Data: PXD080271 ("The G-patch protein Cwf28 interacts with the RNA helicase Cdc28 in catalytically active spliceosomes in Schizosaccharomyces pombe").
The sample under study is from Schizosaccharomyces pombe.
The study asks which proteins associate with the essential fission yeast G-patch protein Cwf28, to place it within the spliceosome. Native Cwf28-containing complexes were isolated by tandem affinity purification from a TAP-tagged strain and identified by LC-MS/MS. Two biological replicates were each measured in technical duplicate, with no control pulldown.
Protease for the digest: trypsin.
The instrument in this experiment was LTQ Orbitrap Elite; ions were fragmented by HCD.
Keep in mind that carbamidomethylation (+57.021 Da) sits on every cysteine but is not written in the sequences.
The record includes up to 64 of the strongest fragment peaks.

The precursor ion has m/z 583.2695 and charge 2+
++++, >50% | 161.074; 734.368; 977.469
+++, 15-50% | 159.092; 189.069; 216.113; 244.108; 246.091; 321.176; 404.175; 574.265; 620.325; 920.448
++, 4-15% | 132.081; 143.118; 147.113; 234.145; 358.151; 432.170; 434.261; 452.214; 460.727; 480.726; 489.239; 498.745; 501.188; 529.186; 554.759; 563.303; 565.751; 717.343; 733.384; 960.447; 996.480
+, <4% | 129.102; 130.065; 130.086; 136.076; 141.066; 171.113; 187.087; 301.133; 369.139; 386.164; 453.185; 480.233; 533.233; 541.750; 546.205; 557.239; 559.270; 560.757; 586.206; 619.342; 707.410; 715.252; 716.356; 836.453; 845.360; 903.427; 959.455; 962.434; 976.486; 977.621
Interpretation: GMGWNGQ[+0.9840]LSSK
Estimated confidence: very high, 99%
Alternatives: none close
Mods: deamidation on Q7
Formula: C49H76N14O17S
Mass error: +0.9 ppm
Intensity explained: 87%
Protein's organism: Schizosaccharomyces pombe
Measured neutral mass: 1164.524 Da
Labelled peaks: 129.10 y1-H2O, 130.09 y1-NH3, 147.11 y1, 159.09 imm. W, 161.07 a2, 189.07 b2, 216.11 internal-GW-CO, 234.15 y2, 244.11 internal-GW, 246.09 b3, 321.18 y3, 358.15 internal-GWN, 404.18 a4, 432.17 b4, 434.26 y4, 452.21 y8-NH3^2, 460.73 y8^2, 480.23 y9-H2O^2, 480.73 y9-NH3^2, 489.24 y9^2, 529.19 b5-NH3, 554.76 y10^2, 563.30 y5, 574.27 precursor-H2O^2, 586.21 b6-NH3, 620.33 y6, 715.25 b7-NH3, 716.36 y7-H2O, 717.34 y7-NH3, 734.37 y7, 845.36 b8, 903.43 y8-NH3, 920.45 y8, 959.46 y9-H2O, 960.45 y9-NH3, 977.47 y9